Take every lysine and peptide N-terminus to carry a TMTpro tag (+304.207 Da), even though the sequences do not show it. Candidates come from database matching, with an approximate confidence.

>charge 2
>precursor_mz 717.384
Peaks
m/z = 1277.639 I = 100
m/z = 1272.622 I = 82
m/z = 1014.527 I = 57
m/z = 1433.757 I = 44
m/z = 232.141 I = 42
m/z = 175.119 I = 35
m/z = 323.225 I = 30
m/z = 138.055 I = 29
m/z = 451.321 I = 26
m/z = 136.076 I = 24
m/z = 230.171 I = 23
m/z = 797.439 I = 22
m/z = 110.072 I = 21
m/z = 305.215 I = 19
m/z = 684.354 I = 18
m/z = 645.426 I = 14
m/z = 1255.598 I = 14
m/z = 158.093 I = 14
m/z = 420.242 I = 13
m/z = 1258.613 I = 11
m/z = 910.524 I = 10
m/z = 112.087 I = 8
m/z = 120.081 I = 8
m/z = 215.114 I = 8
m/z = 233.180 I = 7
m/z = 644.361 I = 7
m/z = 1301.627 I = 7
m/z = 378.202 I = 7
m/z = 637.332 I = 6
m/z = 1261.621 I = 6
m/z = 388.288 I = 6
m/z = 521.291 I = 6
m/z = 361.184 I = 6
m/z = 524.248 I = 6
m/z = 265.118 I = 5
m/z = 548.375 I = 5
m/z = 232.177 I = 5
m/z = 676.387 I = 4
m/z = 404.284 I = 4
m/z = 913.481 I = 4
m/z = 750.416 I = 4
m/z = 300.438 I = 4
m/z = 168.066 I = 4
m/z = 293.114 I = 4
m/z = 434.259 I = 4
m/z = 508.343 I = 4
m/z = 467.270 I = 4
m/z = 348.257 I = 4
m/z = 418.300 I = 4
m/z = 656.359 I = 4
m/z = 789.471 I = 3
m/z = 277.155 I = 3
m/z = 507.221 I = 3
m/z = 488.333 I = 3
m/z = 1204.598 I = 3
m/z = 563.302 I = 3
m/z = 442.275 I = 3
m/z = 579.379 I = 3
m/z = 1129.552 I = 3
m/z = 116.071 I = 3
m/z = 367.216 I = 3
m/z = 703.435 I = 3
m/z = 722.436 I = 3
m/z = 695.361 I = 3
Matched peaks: 112.087 -> immonium R-NH3 | 136.076 -> immonium Y | 158.093 -> y1-NH3 | 175.119 -> y1 | 215.114 -> y2-NH3 | 232.141 -> y2 | 305.215 -> cleaved tag | 361.184 -> y3 | 378.202 -> int(TYL) | 420.242 -> b1 | 507.221 -> y4-NH3 | 521.291 -> b2 | 524.248 -> y4 | 637.332 -> y5 | 656.359 -> a3 | 684.354 -> b3 | 750.416 -> y6 | 797.439 -> b4 | 910.524 -> b5 | 913.481 -> y7 | 1014.527 -> y8 | 1433.757 -> precursor
Possible peptides: {"DTYLLYEGR": "99%"}
PTMs: only the fixed ones
Molecular formula: C59[13C]7H101N13[15N]2O20
Calculated mass: 1432.7523 Da
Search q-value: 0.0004
Protein: Translational activator of cytochrome c oxidase 1 (TACO1, Q9BSH4)
Residues: 133-141
Protein's organism: Homo sapiens
Neutral mass: 1432.753 Da
Order taken from the database: none

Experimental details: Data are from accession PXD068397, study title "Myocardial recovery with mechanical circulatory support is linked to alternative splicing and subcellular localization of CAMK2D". Sample organism: Homo sapiens. Protein digestion was performed with trypsin. Acquired on Q Exactive HF-X. Note that fragments of known charge are reported as if singly charged.